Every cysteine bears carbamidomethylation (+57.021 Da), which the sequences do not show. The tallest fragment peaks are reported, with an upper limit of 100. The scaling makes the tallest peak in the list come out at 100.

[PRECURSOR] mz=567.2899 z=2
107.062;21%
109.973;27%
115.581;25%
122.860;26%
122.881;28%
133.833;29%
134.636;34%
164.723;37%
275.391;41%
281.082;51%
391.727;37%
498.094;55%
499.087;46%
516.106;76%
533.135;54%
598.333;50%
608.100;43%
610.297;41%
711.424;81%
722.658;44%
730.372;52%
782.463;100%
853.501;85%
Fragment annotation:
281.082  y2 +M[Oxidation]D
598.333  b5
711.424  b6 +L
782.463  b7 +A
391.727  b7^2
853.501  b8 +A
Plausible peptides:
- RAIEQLAAM[Oxidation]D	probable
Calculated monoisotopic mass: 1132.5547 Da
Cleavages seen: 4 of 9
Protein's organism: Homo sapiens
Precursor neutral mass: 1132.565 Da
Order not shown by the fragments: R1-Q5, M9-D10

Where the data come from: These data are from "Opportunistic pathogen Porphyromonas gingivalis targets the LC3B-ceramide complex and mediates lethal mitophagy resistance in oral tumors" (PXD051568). Species listed for the study: Porphyromonas gingivalis and Homo sapiens. The study asks how Porphyromonas gingivalis infection makes oral cancer cells and tumors resistant to ceramide-dependent lethal mitophagy. It proposes that the bacterial major fimbriae protein FimA binds LC3B. Proteomics identified proteins in excised gel bands from cell lysates or immunoprecipitates. The sample: extract: in-gel tryptic digest. Digestion was done with trypsin. MS2 spectra: HCD, acquired on Orbitrap Fusion Lumos.